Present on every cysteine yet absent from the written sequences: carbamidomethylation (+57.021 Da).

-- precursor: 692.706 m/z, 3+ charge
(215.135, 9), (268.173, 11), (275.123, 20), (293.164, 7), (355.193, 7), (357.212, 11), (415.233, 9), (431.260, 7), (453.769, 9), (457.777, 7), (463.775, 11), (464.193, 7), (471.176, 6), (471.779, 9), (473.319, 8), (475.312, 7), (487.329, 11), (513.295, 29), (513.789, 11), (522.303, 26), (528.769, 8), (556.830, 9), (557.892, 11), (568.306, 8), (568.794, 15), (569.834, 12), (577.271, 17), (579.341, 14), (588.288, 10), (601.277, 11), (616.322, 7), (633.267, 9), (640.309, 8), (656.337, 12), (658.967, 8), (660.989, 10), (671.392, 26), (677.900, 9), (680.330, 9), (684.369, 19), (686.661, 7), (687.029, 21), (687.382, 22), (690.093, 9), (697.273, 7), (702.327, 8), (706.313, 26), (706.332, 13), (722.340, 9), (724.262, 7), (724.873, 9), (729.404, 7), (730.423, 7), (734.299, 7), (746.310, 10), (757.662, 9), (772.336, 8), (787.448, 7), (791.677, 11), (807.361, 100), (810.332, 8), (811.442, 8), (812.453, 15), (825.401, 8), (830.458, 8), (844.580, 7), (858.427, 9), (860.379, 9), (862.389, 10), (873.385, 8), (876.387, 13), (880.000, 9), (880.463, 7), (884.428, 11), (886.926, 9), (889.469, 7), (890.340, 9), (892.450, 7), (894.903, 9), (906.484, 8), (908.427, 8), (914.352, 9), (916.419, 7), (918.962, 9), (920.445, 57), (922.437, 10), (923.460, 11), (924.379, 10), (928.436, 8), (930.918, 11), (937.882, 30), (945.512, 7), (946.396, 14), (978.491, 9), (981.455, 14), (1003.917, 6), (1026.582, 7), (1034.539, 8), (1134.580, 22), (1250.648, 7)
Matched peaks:
b2 275.123
b8++ 415.233
y3 464.193
b9++ 471.779
b10-H2O++ 513.295
b10++ 522.303
b11-H2O++ 569.834
y4 577.271
b6 671.392
p-NH3+++ 687.029
y5 706.313
y6 807.361
b8-H2O 811.442
y7 920.445
y9 1134.580
Shortlist:
1) HHGILLGTITLITELCER	99%
Formula: C91H154N26O27S
Matched intensity: 32%
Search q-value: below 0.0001
Precursor neutral mass: 2075.096 Da
Residues the ladder does not order: G3-L6, G7-T8, C16-R18

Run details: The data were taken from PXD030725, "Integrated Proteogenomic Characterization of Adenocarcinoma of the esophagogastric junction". This one is from Homo sapiens. Recorded for this sample: material: esophagogastric junction tissue. The digesting enzyme was trypsin. MS/MS acquired on autoflex.